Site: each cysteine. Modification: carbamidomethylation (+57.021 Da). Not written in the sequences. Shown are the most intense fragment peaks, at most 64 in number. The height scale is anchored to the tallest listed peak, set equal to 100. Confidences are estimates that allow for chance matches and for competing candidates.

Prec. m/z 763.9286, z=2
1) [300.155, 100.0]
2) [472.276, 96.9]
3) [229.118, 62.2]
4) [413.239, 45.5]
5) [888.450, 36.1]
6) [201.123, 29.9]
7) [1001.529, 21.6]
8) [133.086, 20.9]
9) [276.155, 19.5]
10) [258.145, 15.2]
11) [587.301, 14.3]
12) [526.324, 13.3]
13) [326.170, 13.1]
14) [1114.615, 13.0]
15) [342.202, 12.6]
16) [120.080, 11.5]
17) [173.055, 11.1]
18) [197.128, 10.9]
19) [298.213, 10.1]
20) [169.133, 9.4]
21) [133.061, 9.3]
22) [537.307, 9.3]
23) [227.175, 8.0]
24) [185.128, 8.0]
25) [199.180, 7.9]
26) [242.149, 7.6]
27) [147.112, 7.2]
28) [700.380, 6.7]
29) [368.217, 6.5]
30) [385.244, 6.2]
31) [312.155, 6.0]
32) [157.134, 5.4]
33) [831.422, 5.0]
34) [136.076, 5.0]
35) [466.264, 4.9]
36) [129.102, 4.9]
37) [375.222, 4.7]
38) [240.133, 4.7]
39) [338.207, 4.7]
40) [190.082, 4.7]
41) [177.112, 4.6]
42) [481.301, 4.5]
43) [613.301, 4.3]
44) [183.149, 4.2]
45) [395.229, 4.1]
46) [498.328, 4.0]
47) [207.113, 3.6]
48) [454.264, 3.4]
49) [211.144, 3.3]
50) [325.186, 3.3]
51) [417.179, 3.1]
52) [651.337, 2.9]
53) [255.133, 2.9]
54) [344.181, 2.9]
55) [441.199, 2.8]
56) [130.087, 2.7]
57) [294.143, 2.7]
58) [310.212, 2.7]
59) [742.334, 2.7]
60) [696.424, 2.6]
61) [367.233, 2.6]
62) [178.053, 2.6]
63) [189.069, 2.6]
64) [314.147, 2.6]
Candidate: DLAILLGMLDPVEK (almost certain, 99%)
Calculated monoisotopic mass: 1525.8426 Da
Intensity explained: 79%
Backbone bonds with an ion: 12 of 13
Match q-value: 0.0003
From protein: Peroxiredoxin-6 (Prdx6, O08709)
Organism: Mus musculus
Neutral mass: 1525.843 Da
Order not shown by the fragments: D1-L2
Peak annotations:
mz,ion
300.155,b3
472.276,y4
229.118,b2
413.239,b4
888.450,y8
201.123,a2
1001.529,y9
276.155,y2
258.145,y2-H2O
587.301,y5
526.324,b5
326.170,internal LDP
1114.615,y10
197.128,internal PV
298.213,internal LAI
169.133,internal PV-CO
227.175,internal IL
185.128,internal LA
199.180,internal IL-CO
147.112,y1
700.380,y6
385.244,a4
312.155,internal DPV
157.134,internal LA-CO
831.422,y7
129.102,y1-H2O
375.222,y3
395.229,b4-H2O
498.328,a5
454.264,y4-H2O
417.179,internal GMLD
441.199,internal DPVE
130.087,y1-NH3
696.424,b7
189.069,internal GM

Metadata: Taxon: Mus musculus. The sample: strain: C57BL/6J; material: testis; time: 8 weeks of age; extract: calmodulin immunoprecipitation eluate. Digested with trypsin. Spectra were acquired on Q Exactive HF. These are deconvoluted peaks, so an ion of higher charge, the precursor included, can appear at its 1+ m/z.